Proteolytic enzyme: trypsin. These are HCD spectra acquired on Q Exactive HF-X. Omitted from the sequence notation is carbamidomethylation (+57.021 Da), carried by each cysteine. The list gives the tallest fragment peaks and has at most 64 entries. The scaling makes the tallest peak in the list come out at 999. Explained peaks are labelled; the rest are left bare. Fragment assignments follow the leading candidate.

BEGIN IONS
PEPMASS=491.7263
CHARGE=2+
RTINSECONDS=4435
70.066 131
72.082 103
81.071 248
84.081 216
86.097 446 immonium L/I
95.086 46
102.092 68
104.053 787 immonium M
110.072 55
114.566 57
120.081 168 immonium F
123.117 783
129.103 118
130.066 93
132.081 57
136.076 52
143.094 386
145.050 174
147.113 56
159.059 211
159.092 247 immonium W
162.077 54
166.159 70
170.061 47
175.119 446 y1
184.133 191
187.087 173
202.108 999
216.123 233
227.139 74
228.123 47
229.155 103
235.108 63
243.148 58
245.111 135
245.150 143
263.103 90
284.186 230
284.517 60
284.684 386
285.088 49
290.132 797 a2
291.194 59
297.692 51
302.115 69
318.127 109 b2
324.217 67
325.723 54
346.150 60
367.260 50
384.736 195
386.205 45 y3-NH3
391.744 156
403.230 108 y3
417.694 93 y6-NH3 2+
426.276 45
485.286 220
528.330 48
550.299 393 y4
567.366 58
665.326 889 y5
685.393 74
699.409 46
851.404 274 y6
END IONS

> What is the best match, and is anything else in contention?
MWDFLDR (very strong)

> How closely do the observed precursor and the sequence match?
+0.2 ppm, based on a calculated m/z of 491.7262.

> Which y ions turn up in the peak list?
y1, y3, y4, y5 and y6.